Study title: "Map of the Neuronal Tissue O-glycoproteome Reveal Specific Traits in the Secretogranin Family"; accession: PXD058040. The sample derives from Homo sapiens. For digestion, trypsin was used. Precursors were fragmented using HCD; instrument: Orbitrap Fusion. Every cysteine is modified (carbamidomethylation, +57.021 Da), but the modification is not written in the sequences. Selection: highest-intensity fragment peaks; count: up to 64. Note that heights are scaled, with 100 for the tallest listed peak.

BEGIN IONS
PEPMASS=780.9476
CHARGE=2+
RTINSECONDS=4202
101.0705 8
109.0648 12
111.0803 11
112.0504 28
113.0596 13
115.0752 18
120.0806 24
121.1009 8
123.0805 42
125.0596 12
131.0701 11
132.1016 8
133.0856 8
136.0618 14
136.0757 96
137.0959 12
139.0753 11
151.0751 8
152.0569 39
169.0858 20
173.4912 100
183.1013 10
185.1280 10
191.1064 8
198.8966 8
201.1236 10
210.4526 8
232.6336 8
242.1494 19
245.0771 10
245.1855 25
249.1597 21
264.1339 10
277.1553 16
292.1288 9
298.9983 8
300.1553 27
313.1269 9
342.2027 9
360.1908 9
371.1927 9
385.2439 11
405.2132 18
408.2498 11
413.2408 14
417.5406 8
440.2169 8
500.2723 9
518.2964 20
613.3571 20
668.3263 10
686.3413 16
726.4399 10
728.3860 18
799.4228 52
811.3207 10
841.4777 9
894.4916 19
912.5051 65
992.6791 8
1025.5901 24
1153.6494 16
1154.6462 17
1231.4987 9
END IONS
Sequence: LADLASDLLLQYLL
Est. probability: 99%
Other possibilities: none
Elemental formula: C73H121N15O22
Calculated monoisotopic mass: 1559.8811 Da
Bonds covered: 10 of 13
Protein match: Neurosecretory protein VGF (VGF, O15240)
Precursor neutral mass: 1559.881 Da
Order taken from the database: L1-A2, A5-D7
Ions assigned: [(101.0705, "Imm-Q"), (132.1016, "y1"), (136.0757, "Imm-Y"), (185.1280, "b2"), (245.1855, "y2"), (300.1553, "b3"), (342.2027, "internal DLL"), (371.1927, "internal ADLA"), (385.2439, "a4"), (405.2132, "internal LQY"), (408.2498, "y3"), (413.2408, "b4"), (518.2964, "y4-H2O"), (668.3263, "b7-H2O"), (686.3413, "b7"), (799.4228, "b8"), (894.4916, "b9-H2O"), (912.5051, "b9"), (1025.5901, "b10"), (1153.6494, "b11"), (1154.6462, "b11 13C")]